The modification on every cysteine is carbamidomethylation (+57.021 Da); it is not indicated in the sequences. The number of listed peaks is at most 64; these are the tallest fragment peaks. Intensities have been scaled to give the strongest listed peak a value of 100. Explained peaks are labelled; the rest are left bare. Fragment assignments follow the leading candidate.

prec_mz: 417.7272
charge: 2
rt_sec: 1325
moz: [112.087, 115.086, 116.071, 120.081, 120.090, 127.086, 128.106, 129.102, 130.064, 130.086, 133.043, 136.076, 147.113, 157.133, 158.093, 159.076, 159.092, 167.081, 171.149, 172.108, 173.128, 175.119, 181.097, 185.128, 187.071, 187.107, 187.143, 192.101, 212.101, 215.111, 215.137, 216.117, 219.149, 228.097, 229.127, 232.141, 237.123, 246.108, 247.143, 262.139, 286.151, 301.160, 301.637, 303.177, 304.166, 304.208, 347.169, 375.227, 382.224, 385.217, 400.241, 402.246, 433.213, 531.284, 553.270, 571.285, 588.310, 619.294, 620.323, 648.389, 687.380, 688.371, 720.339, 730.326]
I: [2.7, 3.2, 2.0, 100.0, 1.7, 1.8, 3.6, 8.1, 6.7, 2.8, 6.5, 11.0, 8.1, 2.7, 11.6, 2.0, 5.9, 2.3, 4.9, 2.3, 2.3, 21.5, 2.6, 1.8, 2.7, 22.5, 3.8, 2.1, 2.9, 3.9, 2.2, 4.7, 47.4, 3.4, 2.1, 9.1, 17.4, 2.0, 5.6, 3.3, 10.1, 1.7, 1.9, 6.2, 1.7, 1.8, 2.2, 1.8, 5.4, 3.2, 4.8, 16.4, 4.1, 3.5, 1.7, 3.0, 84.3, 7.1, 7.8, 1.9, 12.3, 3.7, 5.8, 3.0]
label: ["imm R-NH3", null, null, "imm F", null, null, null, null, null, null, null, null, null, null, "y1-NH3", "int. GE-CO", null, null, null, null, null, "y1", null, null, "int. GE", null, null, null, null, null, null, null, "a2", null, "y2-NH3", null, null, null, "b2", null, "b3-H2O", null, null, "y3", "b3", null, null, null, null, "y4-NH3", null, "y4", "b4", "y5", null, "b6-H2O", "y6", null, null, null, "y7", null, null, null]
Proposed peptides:
- FVGEVGAR: very strong, 98%
Mods: none | Molecular formula: C37H59N11O11 | Monoisotopic mass: 833.4396 Da | Precursor mass error: +0.4 ppm | Cleavages seen: 6 of 7 | Protein: Formimidoyltransferase-cyclodeaminase (FTCD, O95954) | Protein's organism: Homo sapiens | Neutral mass: 833.440 Da | Residues the ladder does not order: G6-A7

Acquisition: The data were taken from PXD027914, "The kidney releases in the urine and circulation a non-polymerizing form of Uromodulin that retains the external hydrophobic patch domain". Origin (species): Homo sapiens. Experimental condition: material: urine; method: Orbitrap Exploris 480, FAIMS 3 compensation voltages, 180 min gradient. The proteins were cleaved with trypsin. Precursors were fragmented using HCD.